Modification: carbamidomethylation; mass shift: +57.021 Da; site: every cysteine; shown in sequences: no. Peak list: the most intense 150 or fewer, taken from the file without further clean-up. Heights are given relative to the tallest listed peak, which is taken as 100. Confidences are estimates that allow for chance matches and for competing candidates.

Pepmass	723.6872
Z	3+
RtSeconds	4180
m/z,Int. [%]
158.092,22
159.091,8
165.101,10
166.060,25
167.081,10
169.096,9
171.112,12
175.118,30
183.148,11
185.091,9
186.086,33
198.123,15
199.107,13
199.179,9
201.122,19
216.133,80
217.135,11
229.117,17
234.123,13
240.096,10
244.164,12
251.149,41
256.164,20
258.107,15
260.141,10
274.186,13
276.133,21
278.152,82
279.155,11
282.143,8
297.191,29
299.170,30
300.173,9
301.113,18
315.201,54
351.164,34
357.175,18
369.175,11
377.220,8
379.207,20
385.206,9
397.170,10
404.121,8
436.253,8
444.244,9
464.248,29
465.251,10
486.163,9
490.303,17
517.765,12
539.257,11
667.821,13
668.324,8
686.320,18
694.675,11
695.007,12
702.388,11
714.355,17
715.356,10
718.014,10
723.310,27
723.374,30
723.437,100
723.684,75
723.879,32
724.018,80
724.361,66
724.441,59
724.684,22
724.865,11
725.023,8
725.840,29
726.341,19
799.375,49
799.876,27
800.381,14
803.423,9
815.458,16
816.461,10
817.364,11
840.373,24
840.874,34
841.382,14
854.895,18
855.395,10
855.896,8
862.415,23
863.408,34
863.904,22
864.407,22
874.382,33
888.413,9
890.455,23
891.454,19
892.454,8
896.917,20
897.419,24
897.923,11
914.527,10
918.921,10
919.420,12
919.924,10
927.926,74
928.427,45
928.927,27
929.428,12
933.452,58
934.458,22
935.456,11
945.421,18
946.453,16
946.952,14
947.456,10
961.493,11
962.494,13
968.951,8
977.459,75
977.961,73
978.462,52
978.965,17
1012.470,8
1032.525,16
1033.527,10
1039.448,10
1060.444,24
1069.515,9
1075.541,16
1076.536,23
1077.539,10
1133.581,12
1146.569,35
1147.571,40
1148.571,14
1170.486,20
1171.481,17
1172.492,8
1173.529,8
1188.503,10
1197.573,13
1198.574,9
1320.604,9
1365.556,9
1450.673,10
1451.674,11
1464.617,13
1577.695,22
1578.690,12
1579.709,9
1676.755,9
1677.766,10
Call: SKVEQFGTEEDRASDLVMK (confident, 99%)
Modifications: none
Elemental formula: C91H149N25O34S
Calculated monoisotopic mass: 2168.0419 Da
Error: -1.0 ppm
Source protein: UDP-glucose ceramide glucosyltransferase-like 1 (UGGT1, A0A671YMB6)
Residues the ladder does not order: G7-E10, D11-D15, M18-K19
Labelled peaks:
ion	m/z
b2-H2O	198.123
b2-NH3	199.107
b2	216.133
b2 13C	217.135
y2-H2O	260.141
y2	278.152
y2 13C	279.155
b3-H2O	297.191
b3	315.201
VEQ internal	357.175
y3	377.220
b4	444.244
y4	490.303
y9++	517.765
y18+++	694.675
y18+++ 13C	695.007
precursor+++	723.684
precursor+++ 13C	724.018
y13++	725.840
y13++ 13C	726.341
y14++	799.375
y14++ 13C	799.876
y14++ 13C2	800.381
b15++	840.373
b15++ 13C	840.874
b15++ 13C2	841.382
y15-NH3++	854.895
y15-NH3++ 13C	855.395
y15-NH3++ 13C2	855.896
y15++	863.408
y15++ 13C	863.904
y15++ 13C2	864.407
b16++	896.917
b16++ 13C	897.419
b16++ 13C2	897.923
y16-H2O++	918.921
y16-NH3++	919.420
y16-NH3++ 13C	919.924
y16++	927.926
y16++ 13C	928.427
y16++ 13C2	928.927
y16++ 13C3	929.428
b17++	946.453
b17++ 13C	946.952
b17++ 13C2	947.456
y17-NH3++	968.951
y17++	977.459
y17++ 13C	977.961
y17++ 13C2	978.462
y17++ 13C3	978.965
y13	1450.673
y13 13C	1451.674
Looks chimeric with: NAIANASSLAEVER [z=2] - y1 175.118, b2 186.086, b3 299.170, y7 803.423, y8 890.455, y9 961.493, y11 1146.569

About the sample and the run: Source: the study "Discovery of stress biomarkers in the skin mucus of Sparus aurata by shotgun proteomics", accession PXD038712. organism=Sparus aurata. Sample conditions: material: skin mucus; treatment: hypoxia. Protease for the digest: trypsin. The instrument used was Q Exactive.